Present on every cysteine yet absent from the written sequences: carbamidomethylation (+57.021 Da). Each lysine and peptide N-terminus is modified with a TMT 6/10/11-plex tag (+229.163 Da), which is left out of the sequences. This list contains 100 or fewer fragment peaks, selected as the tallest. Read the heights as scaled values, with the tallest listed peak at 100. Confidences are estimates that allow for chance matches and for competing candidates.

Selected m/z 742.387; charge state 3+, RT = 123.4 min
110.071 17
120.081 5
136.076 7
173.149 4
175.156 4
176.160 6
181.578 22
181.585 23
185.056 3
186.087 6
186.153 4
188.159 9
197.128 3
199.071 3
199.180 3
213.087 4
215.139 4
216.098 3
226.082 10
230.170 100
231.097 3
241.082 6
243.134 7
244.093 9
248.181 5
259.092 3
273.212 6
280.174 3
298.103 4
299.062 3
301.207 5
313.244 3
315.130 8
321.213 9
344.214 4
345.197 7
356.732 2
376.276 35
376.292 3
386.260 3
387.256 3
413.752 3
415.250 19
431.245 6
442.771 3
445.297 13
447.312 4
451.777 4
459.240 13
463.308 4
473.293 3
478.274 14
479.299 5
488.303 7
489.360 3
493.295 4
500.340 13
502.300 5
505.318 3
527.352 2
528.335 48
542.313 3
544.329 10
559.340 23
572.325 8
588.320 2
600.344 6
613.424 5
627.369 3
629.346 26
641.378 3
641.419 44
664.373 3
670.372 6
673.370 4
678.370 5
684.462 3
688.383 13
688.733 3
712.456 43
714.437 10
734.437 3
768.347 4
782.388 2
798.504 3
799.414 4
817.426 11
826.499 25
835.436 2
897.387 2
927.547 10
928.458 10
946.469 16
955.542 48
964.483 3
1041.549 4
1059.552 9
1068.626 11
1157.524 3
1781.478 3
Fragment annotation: y1 +K 376.276 | y7 1157.524 | b1 +A 301.207 | b2 +N 415.250 | b3 +L 528.335 | b4 +L 641.419 | b5 +A 712.456 | b6 +N 826.499 | b7 +E 955.542 | b8 +I 1068.626 | y2-H3PO4 445.297 | y3-H3PO4 559.340 | y3-H3PO4^2 280.174 | y4-H3PO4 688.383 | y4-H2O 768.347 | y5-H3PO4 817.426 | y5-H2O 897.387 | y6-H3PO4 946.469 | y7-H3PO4 1059.552 | a1 273.212 | a2 387.256 | a3 500.340 | a4 613.424 | a5 684.462 | a6 798.504 | a7 927.547 | int AN 186.087 | int EI-CO 215.139 | int NE-CO 216.098 | int NE-H2O 226.082 | int EE-CO 231.097 | int EE-H2O 241.082 | int EI 243.134 | int NE 244.093 | int EE 259.092 | int ANE 315.130 | tag ion 230.170
Candidates, best first: {"ANLLANEIIEEENS(+79.97)K": 0.99}
PTMs: phosphorylation on S14
Chemical formula: C87[13C]8H160N21[15N]2O35P
Calculated mass: 2224.1394 Da
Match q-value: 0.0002
Source protein: Uncharacterized protein (PF3D7_0204200, Q8I665)
Species: Plasmodium falciparum
Precursor neutral mass: 2224.139 Da

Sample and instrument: Origin (species): Plasmodium falciparum 3D7. The sample: strain: 3D7 DiCre PP7-HA:loxP; material: schizonts (saponin-lysed parasite pellet); medium: RPMI 1640 with Albumax II in human erythrocytes; extract: SMOAC phosphopeptide enrichment, basic reversed-phase fractionation; tmt channels: vehicle (DMSO) vs rapamycin-induced PP7 disruption, 5 each; fraction: fraction 4. The protein sample was treated with trypsin for digestion. Setup: Orbitrap Eclipse, HCD.